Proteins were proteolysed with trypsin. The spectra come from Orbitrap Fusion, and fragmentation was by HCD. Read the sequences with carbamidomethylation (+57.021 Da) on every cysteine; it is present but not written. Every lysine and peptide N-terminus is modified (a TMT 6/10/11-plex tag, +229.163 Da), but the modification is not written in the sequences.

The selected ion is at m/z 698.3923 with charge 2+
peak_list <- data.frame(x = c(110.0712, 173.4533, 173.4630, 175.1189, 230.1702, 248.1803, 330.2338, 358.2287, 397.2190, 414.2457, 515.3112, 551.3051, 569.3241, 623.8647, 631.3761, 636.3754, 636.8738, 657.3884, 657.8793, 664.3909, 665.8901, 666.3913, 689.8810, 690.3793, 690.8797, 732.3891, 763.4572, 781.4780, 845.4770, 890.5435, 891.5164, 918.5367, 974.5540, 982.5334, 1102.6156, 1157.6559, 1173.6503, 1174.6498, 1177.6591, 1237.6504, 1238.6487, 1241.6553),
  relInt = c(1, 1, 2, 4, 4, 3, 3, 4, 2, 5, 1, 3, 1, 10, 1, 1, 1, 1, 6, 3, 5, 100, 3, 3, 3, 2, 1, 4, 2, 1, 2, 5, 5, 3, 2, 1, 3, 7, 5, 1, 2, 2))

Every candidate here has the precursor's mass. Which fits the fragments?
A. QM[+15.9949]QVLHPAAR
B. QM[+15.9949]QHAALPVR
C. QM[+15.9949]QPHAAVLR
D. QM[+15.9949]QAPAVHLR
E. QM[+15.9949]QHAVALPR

The answer is QM[+15.9949]QVLHPAAR, option A.

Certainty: 0.99
Ions assigned: 110.0712 [immonium H] | 175.1189 [y1] | 230.1702 [cleaved tag] | 330.2338 [a1] | 358.2287 [b1] | 397.2190 [y4-17] | 414.2457 [y4] | 551.3051 [y5] | 569.3241 [b3-64] | 664.3909 [y6] | 666.3913 [precursor-64^2] | 689.8810 [precursor-17^2] | 690.3793 [precursor-17^2 isotope] | 690.8797 [precursor-17^2 2nd isotope] | 732.3891 [b4] | 763.4572 [y7] | 781.4780 [b5-64] | 845.4770 [b5] | 891.5164 [y8] | 918.5367 [b6-64] | 974.5540 [y9-64] | 982.5334 [b6] | 1157.6559 [b9-64]